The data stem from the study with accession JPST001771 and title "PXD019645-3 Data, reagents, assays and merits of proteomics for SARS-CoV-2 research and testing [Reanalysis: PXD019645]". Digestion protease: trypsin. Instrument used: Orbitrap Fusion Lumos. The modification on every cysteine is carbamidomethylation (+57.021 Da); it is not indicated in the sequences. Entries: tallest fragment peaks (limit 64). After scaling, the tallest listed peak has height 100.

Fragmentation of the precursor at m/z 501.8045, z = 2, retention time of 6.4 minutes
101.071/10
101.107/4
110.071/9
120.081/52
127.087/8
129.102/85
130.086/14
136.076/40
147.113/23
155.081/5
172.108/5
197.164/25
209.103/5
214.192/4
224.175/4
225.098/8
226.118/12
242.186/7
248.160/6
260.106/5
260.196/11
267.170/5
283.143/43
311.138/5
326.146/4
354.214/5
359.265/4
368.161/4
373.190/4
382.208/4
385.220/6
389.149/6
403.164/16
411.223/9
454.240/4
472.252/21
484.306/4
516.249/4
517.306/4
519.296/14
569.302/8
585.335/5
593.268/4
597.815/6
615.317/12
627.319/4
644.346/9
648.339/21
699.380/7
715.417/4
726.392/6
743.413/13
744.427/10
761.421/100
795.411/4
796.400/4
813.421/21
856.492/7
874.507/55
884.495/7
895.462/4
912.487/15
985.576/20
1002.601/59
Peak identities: 761.421 (y6+) | 129.102 (y1-H2O+) | 1002.601 (p+) | 874.507 (y7+) | 147.113 (y1+) | 648.339 (y5+) | 403.164 (internal LEC) | 519.296 (y4+) | 130.086 (y1-NH3+) | 743.413 (b6+) | 260.196 (y2+) | 644.346 (b5+) | 856.492 (b7+) | 242.186 (b2+) | 389.149 (internal ECV) | 627.319 (b5-NH3+) | 214.192 (a2+) | 101.107 (a1+) | 224.175 (b2-H2O+) | 715.417 (a6+) | 359.265 (y3+) | 373.190 (internal CVI) | 516.249 (internal ILEC)
Hits:
1. KILECVIK - 0.99
PTMs: only the fixed ones; Formula: C45H83N11O12S; Calculated mass: 1001.5943 Da; Matched intensity: 52%; Observed mass: 1001.594 Da; Residues whose order the peaks leave open: none